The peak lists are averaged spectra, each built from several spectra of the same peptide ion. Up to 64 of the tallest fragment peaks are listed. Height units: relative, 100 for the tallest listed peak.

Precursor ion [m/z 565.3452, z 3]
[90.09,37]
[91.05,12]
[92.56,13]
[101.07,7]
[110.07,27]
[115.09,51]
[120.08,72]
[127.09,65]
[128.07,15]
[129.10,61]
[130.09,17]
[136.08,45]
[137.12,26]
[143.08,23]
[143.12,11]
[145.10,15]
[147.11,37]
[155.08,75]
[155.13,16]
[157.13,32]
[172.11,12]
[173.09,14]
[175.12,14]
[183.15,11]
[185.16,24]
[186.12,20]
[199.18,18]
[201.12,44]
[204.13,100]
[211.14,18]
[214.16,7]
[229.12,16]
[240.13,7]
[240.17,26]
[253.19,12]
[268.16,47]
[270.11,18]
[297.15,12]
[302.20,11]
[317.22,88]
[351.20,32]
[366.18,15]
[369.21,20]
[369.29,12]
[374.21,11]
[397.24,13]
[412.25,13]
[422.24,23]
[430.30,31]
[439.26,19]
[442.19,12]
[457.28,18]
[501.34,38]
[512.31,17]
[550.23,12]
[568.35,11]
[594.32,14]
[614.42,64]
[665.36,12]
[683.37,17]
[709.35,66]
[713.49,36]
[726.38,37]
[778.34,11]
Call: AAPGITAK(carb)DIVLAIIGK
Certainty: 0.98
Modified residues: carbamylation on K8 | Formula: C77H136N20O22 | Backbone bonds with an ion: 10 of 16 | Stretches of unproven order: I5-I10
Fragment ions:
115.09 a2
129.10 y1-18
130.09 y1-17
143.08 b2
147.11 y1
186.12 y2-18
204.13 y2
240.13 b3
268.16 int(PGI)
297.15 b4
317.22 y3
369.21 int(PGIT)
430.30 y4
457.28 int(ITAK(carb))
501.34 y5
614.42 y6
713.49 y7

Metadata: Species: Escherichia coli. Fragmentation technique: HCD.